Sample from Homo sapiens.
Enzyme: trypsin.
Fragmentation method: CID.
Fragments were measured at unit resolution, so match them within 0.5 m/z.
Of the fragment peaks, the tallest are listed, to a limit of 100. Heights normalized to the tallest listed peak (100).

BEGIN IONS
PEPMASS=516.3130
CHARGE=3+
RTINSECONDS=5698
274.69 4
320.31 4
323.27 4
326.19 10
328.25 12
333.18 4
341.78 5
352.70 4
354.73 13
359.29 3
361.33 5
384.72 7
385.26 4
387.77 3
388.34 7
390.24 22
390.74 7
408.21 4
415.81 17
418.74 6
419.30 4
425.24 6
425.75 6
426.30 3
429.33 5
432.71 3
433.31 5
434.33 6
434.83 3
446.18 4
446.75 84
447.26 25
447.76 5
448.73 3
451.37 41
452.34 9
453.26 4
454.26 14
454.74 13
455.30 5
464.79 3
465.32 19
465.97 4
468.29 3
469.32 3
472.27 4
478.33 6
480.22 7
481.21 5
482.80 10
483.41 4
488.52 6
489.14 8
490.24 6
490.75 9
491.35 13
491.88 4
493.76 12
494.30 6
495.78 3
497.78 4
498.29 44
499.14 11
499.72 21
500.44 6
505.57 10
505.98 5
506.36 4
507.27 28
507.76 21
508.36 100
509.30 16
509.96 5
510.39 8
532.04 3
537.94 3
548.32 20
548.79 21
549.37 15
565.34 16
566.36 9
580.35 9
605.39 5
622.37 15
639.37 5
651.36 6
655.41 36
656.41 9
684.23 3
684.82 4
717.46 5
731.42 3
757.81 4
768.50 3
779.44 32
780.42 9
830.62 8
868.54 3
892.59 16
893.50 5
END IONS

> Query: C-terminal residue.
It is lysine (K).

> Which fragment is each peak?
328.25 → y3 2+
390.24 → b4 2+
446.75 → b5 2+
451.37 → y1
452.34 → y1 isotope
491.35 → y2-NH3
508.36 → y2
509.30 → y2 isotope
548.79 → b7 2+
580.35 → b2
651.36 → b3
655.41 → y3
656.41 → y3 isotope
768.50 → y4
779.44 → b4
780.42 → b4 isotope
892.59 → b5
893.50 → b5 isotope

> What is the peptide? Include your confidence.
[TMTpro]-QFAQLFGK[TMTpro] (high, 99%)

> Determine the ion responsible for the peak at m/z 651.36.
m/z: 651.36 | Ion: b3 | Description: the first 3 residues (QFA), charge 1+

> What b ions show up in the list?
b2, b3, b4, b5 and b7.